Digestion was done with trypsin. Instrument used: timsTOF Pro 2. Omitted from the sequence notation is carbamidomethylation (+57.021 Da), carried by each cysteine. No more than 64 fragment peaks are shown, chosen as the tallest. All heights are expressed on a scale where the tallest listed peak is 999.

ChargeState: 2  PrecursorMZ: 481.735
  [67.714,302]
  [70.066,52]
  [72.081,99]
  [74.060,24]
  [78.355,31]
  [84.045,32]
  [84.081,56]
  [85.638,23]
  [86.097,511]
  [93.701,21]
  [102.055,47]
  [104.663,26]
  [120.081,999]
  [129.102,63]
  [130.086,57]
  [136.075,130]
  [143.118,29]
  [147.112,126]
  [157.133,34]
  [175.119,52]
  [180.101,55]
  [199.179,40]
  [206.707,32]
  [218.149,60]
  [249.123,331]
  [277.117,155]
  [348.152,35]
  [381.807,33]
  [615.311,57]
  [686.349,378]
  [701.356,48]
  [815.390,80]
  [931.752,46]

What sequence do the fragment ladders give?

The 2+ precursor at m/z 481.735 corresponds to a neutral mass of 961.455 Da.

y fragments, read from the C-terminus, starting with one water and one proton (19.018):
y1 147.112: +128.094 = K
y2 218.149: +71.037 = A
y? 615.311: +397.162 = a gap (residues unknown)
y? 686.349: +71.038 = A
y? 815.390: +129.041 = E
Gap between the last y ion and the whole peptide (MH+): 147.07 = F

Start at 1.007 (a proton) and follow the b series from the N-terminus:
b2 277.117: +276.110 = perhaps E + F (order unknown)
b3 348.152: +71.035 = A

Result: FEA(397.162 Da)AK, incomplete where a mass is shown.

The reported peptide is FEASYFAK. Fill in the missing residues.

397.162 = SYF (calculated 397.164)
Calculated mass 961.455 Da; observed 961.455 Da.

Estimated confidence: 0.99
Fragment annotation:
84.05 → imm(E-H2O)
84.08 → imm(K-NH3)
102.06 → imm(E)
120.08 → imm(F)
129.10 → y1-H2O
130.09 → y1-NH3
136.08 → imm(Y)
147.11 → y1
218.15 → y2
249.12 → a2
277.12 → b2
348.15 → b3
615.31 → y5
686.35 → y6
815.39 → y7